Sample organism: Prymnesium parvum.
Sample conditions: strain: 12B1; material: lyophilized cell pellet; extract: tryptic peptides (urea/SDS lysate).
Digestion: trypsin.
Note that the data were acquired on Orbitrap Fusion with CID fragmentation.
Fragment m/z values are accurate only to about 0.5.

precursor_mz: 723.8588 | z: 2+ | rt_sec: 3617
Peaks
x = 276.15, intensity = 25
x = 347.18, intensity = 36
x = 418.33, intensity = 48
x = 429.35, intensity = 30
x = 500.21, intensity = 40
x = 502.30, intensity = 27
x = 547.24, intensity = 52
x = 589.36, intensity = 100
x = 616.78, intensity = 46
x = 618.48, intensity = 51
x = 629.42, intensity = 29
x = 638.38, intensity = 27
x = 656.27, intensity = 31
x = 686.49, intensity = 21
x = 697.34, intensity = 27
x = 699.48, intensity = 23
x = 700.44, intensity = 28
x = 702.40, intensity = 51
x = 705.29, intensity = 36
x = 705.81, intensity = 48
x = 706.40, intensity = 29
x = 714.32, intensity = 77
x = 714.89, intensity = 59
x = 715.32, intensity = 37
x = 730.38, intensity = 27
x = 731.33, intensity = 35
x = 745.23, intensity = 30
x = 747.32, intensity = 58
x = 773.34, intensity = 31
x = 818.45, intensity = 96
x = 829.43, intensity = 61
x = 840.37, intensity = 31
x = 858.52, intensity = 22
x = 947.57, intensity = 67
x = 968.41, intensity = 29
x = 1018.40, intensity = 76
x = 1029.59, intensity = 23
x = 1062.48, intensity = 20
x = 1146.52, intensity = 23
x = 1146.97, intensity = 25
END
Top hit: VDLGDSSALSQAQR
Reliability: 99%
Molecular formula: C58H99N19O24 | Mass error: -5.5 ppm | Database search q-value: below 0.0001 | Source protein: RNA helicase (AB1Y20_010752, A0AB34IPE3) | Protein positions: 9-22 | Species: Prymnesium parvum | Residues the ladder does not order: V1-D2, L3-G4, Q11-R14
Ion assignments: 502.30 [y4] | 589.36 [y5] | 702.40 [y6] | 773.34 [y7] | 947.57 [y9] | 1062.48 [y10] | 616.78 [y12(2+)] | 500.21 [b5] | 745.23 [b8] | 858.52 [b9] | 656.27 [b7-18] | 840.37 [b9-18] | 714.89 [precursor-18(2+)]